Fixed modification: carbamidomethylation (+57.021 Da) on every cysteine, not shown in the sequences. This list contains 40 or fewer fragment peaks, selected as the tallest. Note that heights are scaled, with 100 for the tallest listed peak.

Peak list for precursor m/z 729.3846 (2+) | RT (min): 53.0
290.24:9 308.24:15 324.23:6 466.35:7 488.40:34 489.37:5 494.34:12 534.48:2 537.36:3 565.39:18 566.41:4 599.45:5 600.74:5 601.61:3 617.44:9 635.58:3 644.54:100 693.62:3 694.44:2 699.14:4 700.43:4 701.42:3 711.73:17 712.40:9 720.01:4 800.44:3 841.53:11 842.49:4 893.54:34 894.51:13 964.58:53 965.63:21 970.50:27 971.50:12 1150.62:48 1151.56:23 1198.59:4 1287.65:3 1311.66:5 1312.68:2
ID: AVHWAYLEPMLK
How sure: high
Formula: C70H104N16O16S
Calculated monoisotopic mass: 1456.7537 Da
Precursor mass error: +0.7 ppm
Bonds covered: 9 of 11
Taxon: Chlamydomonas reinhardtii
Residues the ladder does not order: A1-V2, Y6-L7
Matched peaks:
290.24 9 b3-H2O
308.24 15 b3
324.23 6 ?
466.35 7 a4
488.40 34 y4
489.37 5 y4 iso1
494.34 12 b4
534.48 2 b9^2
537.36 3 a5
565.39 18 b5
566.41 4 b5 iso1
599.45 5 y5-H2O
600.74 5 ?
601.61 3 ?
617.44 9 y5
635.58 3 y10-H2O^2
644.54 100 y10^2
693.62 3 ?
694.44 2 ?
699.14 4 ?
700.43 4 a6
701.42 3 ?
711.73 17 ?
712.40 9 y6-H2O
720.01 4 ?
800.44 3 ?
841.53 11 b7
842.49 4 b7 iso1
893.54 34 y7
894.51 13 y7 iso1
964.58 53 y8
965.63 21 y8 iso1
970.50 27 b8
971.50 12 b8 iso1
1150.62 48 y9
1151.56 23 y9 iso1
1198.59 4 b10
1287.65 3 y10
1311.66 5 b11
1312.68 2 b11 iso1

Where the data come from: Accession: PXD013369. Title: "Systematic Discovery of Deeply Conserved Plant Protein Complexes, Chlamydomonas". Species: Chlamydomonas reinhardtii. Recorded for this sample: run type: fraction series; material: whole cells; fraction: 50. Protease used: trypsin. Peptides were fragmented with CID. Fragments were measured at unit resolution, so match them within 0.5 m/z.